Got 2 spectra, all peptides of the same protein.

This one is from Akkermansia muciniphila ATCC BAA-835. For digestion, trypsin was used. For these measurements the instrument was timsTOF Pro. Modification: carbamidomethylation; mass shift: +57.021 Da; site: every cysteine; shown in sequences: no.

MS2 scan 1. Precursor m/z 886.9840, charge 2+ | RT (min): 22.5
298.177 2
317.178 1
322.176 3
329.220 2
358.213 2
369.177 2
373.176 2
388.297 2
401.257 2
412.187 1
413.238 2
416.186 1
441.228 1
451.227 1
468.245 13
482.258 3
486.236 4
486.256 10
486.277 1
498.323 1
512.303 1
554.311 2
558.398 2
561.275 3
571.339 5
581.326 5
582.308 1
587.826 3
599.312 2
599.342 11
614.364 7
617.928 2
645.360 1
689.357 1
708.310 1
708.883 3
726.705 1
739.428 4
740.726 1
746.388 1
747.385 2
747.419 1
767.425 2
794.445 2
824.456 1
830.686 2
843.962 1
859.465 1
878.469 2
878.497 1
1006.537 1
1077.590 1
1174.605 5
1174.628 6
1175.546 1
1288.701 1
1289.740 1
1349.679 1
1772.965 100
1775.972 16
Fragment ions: 561.275: y5, 689.357: y6 +K, 746.388: y7 +G, 859.465: y8 +L, 1006.537: y9 +F, 1077.590: y10 +A, 1174.628: y11 +P, 587.826: y11²⁺, 708.883: y13²⁺ +EL, 486.256: b5, 599.342: b6 +L, 767.425: b8 +PA, 468.245: b5-H2O, 581.326: b6-H2O, 878.469: prec-NH3²⁺, 1772.965: prec, 413.238: internal GLEL, 486.236: internal KPME, 614.364: internal PAFLGK
Best candidate: SVGLELPAFLGKPMEGK
Certainty: 99%

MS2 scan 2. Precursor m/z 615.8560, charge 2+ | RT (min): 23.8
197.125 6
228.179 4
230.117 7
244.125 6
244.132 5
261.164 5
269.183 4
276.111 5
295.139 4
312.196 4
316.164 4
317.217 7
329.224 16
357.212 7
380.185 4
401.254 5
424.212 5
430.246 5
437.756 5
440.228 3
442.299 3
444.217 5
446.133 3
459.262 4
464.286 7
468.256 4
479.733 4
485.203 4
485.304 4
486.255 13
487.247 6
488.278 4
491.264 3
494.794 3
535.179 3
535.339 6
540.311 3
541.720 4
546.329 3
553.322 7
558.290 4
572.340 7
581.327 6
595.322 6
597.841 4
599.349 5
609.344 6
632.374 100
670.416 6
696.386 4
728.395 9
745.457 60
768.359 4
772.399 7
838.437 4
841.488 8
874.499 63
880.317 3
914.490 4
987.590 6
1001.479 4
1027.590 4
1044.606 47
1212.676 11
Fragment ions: 317.217: y3 +LGK, 464.286: y4 +F, 632.374: y6 +PA, 745.457: y7 +L, 874.499: y8 +E, 437.756: y8²⁺, 987.590: y9 +L, 1044.606: y10 +G, 572.340: y11²⁺ +V, 244.132: b3 +SVG, 357.212: b4 +L, 486.255: b5 +E, 696.386: b7 +LP, 914.490: b9 +AF, 1027.590: b10 +L, 581.327: b6-H2O, 316.164: internal PAF
Best candidate: SVGLELPAFLGK
Certainty: 99%

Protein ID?
Band 7 protein (Amuc_0578, B2UPD8).

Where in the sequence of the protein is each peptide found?
SVGLELPAFLGK (460-471), SVGLELPAFLGKPMEGK (460-476).

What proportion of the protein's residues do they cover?
Sequence coverage: 17/500 residues, 3%.